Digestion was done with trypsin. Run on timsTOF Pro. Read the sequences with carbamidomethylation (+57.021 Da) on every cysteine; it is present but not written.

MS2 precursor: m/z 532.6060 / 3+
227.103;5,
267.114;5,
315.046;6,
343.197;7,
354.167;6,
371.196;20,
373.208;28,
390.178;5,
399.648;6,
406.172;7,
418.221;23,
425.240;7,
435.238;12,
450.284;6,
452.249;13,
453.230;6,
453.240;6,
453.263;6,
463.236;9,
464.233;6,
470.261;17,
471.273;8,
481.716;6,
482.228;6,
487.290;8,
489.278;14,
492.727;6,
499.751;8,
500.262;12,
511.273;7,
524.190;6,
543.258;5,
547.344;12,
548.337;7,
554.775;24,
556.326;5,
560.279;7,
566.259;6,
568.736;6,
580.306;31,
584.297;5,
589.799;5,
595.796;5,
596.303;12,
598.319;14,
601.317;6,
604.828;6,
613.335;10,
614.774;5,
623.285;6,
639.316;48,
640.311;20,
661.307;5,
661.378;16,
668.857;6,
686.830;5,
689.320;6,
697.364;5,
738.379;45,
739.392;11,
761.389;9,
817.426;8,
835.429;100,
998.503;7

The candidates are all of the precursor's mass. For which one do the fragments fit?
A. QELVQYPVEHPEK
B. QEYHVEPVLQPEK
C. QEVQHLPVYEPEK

(A)

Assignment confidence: near certain
What each peak is: 227.103 internal PE; 343.197 a_3; 354.167 b_3-NH3; 371.196 b_3; 373.208 y_3; 418.221 y_7 2+; 452.249 b_4-H2O; 453.230 b_4-NH3; 470.261 b_4; 499.751 y_8 2+; 554.775 y_9-H2O 2+; 560.279 internal PVEHP; 580.306 b_5-H2O; 598.319 b_5; 639.316 y_5; 738.379 y_6; 761.389 b_6; 817.426 y_7-H2O; 835.429 y_7; 998.503 y_8